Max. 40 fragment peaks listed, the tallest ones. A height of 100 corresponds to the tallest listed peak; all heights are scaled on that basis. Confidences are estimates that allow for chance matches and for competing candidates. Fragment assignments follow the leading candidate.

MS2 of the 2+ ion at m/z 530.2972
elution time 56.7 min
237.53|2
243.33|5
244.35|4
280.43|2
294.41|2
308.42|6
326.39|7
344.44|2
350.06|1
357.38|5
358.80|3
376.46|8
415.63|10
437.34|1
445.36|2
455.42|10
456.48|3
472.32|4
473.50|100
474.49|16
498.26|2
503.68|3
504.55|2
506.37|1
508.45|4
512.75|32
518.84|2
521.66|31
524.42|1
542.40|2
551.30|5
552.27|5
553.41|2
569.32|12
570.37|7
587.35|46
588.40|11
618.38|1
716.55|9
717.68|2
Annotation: 376.46 (y_1 +K[TMT6plex]), 473.50 (y_2 +P), 716.55 (y_4 +EN), 358.80 (y_4++), 415.63 (y_5++ +L), 344.44 (b_3 +ETL), 587.35 (b_5 +EN), 326.39 (b_3-H2O), 569.32 (b_5-H2O), 455.42 (y_2-H2O or b_4-H2O), 521.66 (p-H2O++), 474.49 (y_2 isotope), 588.40 (b_5 isotope), 717.68 (y_4 isotope)
Candidate: ETLENPK[TMT6plex]
Certainty: 95%
Molecular formula: C43[13C]4H79N10[15N]O16 | Mass error: -1.2 ppm | Share of listed intensity explained: 71% | Bond coverage: 4 of 6 | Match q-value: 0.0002 | Residues the ladder does not order: E1-T2, E4-N5

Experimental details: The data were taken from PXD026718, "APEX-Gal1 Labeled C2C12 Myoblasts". Sampled organism(s): Mus musculus. Experimental condition: strain: C2C12; material: myoblast cells; treatment: APEX-galectin-1 proximity labeling; extract: streptavidin enrichment of biotinylated proteins. Digest: trypsin. Spectra were recorded on Orbitrap Fusion using CID fragmentation. Fragment tolerance: 0.5 m/z.